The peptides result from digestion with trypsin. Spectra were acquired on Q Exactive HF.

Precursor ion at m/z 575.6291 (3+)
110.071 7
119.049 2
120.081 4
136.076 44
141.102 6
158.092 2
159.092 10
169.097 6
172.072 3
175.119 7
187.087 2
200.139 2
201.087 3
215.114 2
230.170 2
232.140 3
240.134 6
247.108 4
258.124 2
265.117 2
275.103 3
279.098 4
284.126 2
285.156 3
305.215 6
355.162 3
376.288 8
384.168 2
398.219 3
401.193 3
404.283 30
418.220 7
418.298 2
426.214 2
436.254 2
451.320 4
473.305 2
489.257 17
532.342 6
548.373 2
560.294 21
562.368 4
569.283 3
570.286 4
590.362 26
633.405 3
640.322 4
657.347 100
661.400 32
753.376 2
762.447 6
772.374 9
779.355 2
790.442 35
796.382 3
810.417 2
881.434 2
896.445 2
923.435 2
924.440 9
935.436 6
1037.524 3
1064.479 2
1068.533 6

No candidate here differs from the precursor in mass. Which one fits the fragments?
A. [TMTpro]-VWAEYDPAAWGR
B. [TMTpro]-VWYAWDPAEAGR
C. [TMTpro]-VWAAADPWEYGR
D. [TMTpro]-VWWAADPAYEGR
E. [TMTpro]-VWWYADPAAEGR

Best fit: A

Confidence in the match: 0.99
Peak labels:
* 136.076 = Y immonium
* 141.102 = int(PA-CO)
* 158.092 = y1-NH3
* 159.092 = W immonium
* 169.097 = int(PA)
* 175.119 = y1
* 201.087 = int(AE)
* 215.114 = y2-NH3
* 232.140 = y2
* 240.134 = int(PAA)
* 258.124 = int(WA)
* 279.098 = int(YD)
* 284.126 = int(DPA)
* 305.215 = tag ion
* 355.162 = int(DPAA)
* 376.288 = a1
* 401.193 = y3-NH3
* 404.283 = b1
* 418.220 = y3
* 426.214 = int(PAAW)
* 489.257 = y4
* 560.294 = y5
* 562.368 = a2
* 590.362 = b2
* 633.405 = a3
* 640.322 = y6-NH3
* 657.347 = y6
* 661.400 = b3
* 762.447 = a4
* 772.374 = y7
* 790.442 = b4
* 935.436 = y8
* 1064.479 = y9
* 1068.533 = b6